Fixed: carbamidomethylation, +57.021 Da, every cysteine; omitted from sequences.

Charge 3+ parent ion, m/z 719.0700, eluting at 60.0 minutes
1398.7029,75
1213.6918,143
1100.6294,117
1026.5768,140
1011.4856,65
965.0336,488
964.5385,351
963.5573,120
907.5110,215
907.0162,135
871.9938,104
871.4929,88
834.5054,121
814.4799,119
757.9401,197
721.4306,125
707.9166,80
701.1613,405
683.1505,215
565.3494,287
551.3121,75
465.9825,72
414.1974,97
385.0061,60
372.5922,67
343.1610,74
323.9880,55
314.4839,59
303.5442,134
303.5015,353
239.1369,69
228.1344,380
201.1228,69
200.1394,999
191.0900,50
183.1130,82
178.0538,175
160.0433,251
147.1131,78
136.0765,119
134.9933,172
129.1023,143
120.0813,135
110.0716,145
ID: NLDANITSIIHEIGVPAHIK
Reliability: near certain, 99%
Lower-ranked matches: none
Mods: none
Molecular formula: C96H159N27O29
Calculated mass: 2154.1797 Da
Intensity explained: 62%
Bonds covered: 12 of 19
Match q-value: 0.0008
Observed mass: 2154.188 Da
Order not fixed by the main ion series: N1-L2, T7-I9, G14-V15, P16-I19
Fragment ions: imm H 110.0716; y1-H2O 129.1023; y1 147.1131; int. SI-H2O 183.1130; a2 200.1394; int. SI 201.1228; b2 228.1344; b3 343.1610; b4 414.1974; y5 565.3494; y7 721.4306; y14 2+ 757.9401; y15 2+ 814.4799; y8 834.5054; y16 2+ 871.4929; y16 2+ isotope 871.9938; y17 2+ 907.0162; y17 2+ isotope 907.5110; y9 963.5573; y18 2+ 964.5385; y18 2+ isotope 965.0336; y10 1100.6294; y11 1213.6918

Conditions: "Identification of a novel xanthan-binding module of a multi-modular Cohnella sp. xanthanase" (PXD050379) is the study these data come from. Taxon: Cohnella sp. Recorded for this sample: strain: 56 VKM B-36720; genome: JAZDQE000000000; material: culture supernatant (secretome); extract: in-gel tryptic digest. The protease used was trypsin. Spectra were recorded on Q Exactive HF using HCD fragmentation.